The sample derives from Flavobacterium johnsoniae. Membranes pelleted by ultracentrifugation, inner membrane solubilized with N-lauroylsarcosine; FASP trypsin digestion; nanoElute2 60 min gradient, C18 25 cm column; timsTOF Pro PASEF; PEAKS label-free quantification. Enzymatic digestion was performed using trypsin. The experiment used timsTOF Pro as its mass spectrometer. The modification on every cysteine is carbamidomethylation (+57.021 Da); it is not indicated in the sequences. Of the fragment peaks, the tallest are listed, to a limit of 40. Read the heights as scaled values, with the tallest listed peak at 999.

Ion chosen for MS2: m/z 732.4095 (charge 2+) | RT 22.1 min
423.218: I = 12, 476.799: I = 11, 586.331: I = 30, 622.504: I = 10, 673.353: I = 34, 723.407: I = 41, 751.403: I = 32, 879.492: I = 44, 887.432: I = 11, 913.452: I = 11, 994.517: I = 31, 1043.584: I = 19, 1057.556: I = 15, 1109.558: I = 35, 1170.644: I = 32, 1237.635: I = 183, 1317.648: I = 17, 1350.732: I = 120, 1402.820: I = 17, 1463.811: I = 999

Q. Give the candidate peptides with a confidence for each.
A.
- ILKDDKTLNEFK, probability 0.99

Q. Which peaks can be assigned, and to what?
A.
423.22: y3+
751.40: y6+
879.49: y7+
994.52: y8+
1109.56: y9+
1237.64: y10+
1350.73: y11+
1170.64: b10+
723.41: precursor-H2O++
1463.81: precursor+

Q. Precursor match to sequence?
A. Using the theoretical m/z of 732.4088, one obtains an error of +0.9 ppm.

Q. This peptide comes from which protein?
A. N-acetyl-alpha-D-glucosaminyl L-malate synthase BshA (SAMN05444388_10250, A0A1M5IEC5), residues 335 to 346.